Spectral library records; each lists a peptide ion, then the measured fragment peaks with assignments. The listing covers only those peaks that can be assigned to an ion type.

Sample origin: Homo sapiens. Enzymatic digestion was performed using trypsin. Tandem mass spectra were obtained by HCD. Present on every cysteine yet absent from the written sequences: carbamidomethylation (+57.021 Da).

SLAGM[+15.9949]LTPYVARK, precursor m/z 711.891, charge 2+
- 129.103,5 <y1-H2O>
- 147.112,13 <y1>
- 173.128,58 <a2>
- 201.123,55 <b2>
- 205.064,10 <int GM[+15.9949]>
- 272.159,12 <b3>
- 276.100,21 <int AGM[+15.9949]>
- 329.183,19 <b4>
- 374.254,10 <y3>
- 458.212,8 <b5-H2O>
- 476.215,13 <b5>
- 576.314,14 <y10²⁺>
- 611.831,21 <y11²⁺>
- 679.896,28 <prec-CH4SO²⁺>
- 733.434,100 <y6>
- 834.482,47 <y7>
- 947.565,35 <y8>
- 1151.619,23 <y10>
How sure: 99%

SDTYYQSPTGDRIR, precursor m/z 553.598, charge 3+
- 136.076,15 <immonium Y>
- 175.071,12 <a2>
- 175.119,6 <y1>
- 203.066,24 <b2>
- 237.123,15 <int TY-CO>
- 247.108,3 <int TY-H2O>
- 265.119,4 <int TY>
- 286.103,10 <b3-H2O>
- 292.130,3 <int YQ>
- 304.114,15 <b3>
- 407.730,6 <y7²⁺>
- 444.302,5 <y3>
- 449.168,4 <b4-H2O>
- 451.246,21 <y8²⁺>
- 506.269,6 <y9-H2O²⁺>
- 506.764,14 <y9-NH3²⁺>
- 515.275,31 <y9²⁺>
- 547.592,3 <prec-H2O³⁺>
- 547.924,4 <prec-NH3³⁺>
- 596.807,100 <y10²⁺>
- 678.339,49 <y11²⁺>
- 728.862,41 <y12²⁺>
- 786.378,6 <y13²⁺>
- 797.429,3 <y7-NH3>
How sure: 99%

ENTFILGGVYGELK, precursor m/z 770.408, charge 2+
- 120.082,45 <immonium F>
- 129.103,17 <y1-H2O>
- 136.076,11 <immonium Y>
- 147.114,13 <y1>
- 221.130,11 <int TF-CO>
- 226.084,18 <b2-H2O>
- 243.135,12 <int EL>
- 244.093,14 <b2>
- 249.124,13 <int TF>
- 260.198,16 <y2>
- 327.134,54 <b3-H2O>
- 345.141,10 <b3>
- 446.260,24 <y4>
- 609.327,14 <y5>
- 765.417,12 <y7>
- 822.433,100 <y8>
- 935.521,94 <y9>
How sure: 99%